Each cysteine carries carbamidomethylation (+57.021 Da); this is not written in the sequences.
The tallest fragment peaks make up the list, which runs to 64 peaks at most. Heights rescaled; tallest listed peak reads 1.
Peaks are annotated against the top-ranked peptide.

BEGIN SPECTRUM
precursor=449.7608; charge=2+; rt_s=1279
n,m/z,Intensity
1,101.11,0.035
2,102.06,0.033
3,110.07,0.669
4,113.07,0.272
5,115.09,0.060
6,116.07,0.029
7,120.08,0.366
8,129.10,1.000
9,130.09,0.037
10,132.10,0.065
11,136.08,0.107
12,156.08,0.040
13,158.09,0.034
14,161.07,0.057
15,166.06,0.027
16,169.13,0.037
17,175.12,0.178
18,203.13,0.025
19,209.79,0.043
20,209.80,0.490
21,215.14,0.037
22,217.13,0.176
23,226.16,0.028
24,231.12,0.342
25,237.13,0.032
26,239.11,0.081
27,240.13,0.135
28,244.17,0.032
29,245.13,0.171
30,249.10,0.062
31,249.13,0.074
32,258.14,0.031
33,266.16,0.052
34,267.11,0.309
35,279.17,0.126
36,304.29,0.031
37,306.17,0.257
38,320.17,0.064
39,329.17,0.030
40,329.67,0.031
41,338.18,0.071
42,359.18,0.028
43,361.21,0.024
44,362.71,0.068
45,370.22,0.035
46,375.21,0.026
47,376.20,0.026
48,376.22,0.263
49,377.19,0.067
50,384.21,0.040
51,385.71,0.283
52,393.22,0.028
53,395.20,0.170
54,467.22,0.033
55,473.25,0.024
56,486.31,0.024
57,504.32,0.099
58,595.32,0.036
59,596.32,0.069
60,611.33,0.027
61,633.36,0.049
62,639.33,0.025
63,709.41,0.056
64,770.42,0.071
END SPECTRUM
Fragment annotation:
y1 132.10
y2 279.17
y3 376.22
y4 504.32
y5 633.36
y6 770.42
y6++ 385.71
b2 266.16
b3 395.20
b6++ 384.21
y4-H2O 486.31
b2-NH3 249.13
b3-H2O 377.19
b6-H2O++ 375.21
a1 101.11
imm(E) 102.06
imm(H) 110.07
imm(F) 120.08
Sequence: KHEKPFL (0.99)
Modified residues: none; Monoisotopic mass: 897.5072 Da; Error: -0.2 ppm; Cleavages seen: 6 of 6; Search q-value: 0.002

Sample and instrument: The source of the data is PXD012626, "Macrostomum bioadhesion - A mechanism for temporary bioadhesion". The sample comes from Macrostomum lignano. The sample: strain: DV1. Digestion enzyme: trypsin. Spectra from Q Exactive, fragmentation method HCD.